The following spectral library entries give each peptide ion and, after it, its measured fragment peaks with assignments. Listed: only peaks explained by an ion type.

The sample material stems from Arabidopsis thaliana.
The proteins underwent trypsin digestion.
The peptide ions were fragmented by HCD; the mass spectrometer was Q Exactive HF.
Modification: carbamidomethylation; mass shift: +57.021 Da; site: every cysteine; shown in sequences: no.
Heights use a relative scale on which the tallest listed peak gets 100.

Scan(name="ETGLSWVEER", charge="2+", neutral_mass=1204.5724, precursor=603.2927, mz_values=[102.055, 131.081, 159.077, 159.091, 175.119, 201.123, 203.103, 213.087, 231.097, 270.109, 274.120, 288.118, 304.162, 383.190, 433.204, 470.226, 532.272, 718.354, 805.385, 918.463, 975.492], intensity_values=[5, 17, 13, 4, 19, 4, 12, 16, 5, 9, 4, 15, 20, 6, 26, 14, 45, 52, 100, 8, 33], assignment=["a1", "int TG-28", "int TG", "imm. W", "y1", "int LS", "a2", "b2-18", "b2", "b3-18", "int SW", "b3", "y2", "b4-18", "y3", "b5-18", "y4", "y5", "y6", "y7", "y8"])
ID confidence: 0.99

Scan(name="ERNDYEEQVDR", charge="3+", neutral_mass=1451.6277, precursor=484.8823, mz_values=[102.055, 136.076, 175.119, 250.136, 273.120, 290.146, 293.115, 389.214, 497.209, 500.247, 515.220, 517.273, 628.304, 646.315, 660.270, 678.283, 757.347, 758.334, 775.351, 779.329, 807.325], intensity_values=[41, 100, 43, 5, 7, 38, 6, 55, 28, 19, 94, 51, 18, 41, 5, 38, 6, 5, 20, 7, 26], assignment=["a1", "imm. Y", "y1", "y4-18^2", "y2-17", "y2", "int YE", "y3", "b4-18", "y4-17", "b4", "y4", "y5-18", "y5", "b5-18", "b5", "y6-18", "y6-17", "y6", "a6", "b6"])
ID confidence: 0.99

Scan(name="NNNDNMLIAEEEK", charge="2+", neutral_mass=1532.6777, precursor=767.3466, mz_values=[129.103, 130.086, 147.113, 199.180, 212.067, 227.175, 229.093, 258.146, 276.158, 326.110, 387.188, 405.198, 441.133, 534.246, 605.278, 718.357, 831.451, 962.486, 1076.533, 1191.545, 1305.595], intensity_values=[29, 10, 28, 83, 15, 69, 37, 12, 11, 12, 16, 13, 12, 13, 100, 64, 52, 15, 14, 15, 40], assignment=["y1-18", "y1-17", "y1", "int LI-28", "b2-17", "int LI", "b2", "y2-18", "y2", "b3-17", "y3-18", "y3", "b4-17", "y4", "y5", "y6", "y7", "y8", "y9", "y10", "y11"])
ID confidence: 0.99

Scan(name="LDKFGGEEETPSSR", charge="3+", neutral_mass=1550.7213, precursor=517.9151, mz_values=[102.056, 120.081, 175.119, 201.124, 223.622, 229.118, 241.082, 244.130, 259.092, 349.183, 428.225, 446.235, 547.282, 561.301, 658.309, 676.324, 747.372], intensity_values=[15, 7, 6, 5, 36, 14, 5, 4, 4, 15, 6, 100, 29, 4, 4, 7, 5], assignment=["imm. E", "imm. F", "y1", "a2", "y4^2", "b2", "int EE-18", "b4-17^2", "int EE", "y3", "y4-18", "y4", "y5", "b5", "y6-18", "y6", "b7"])
ID confidence: 0.99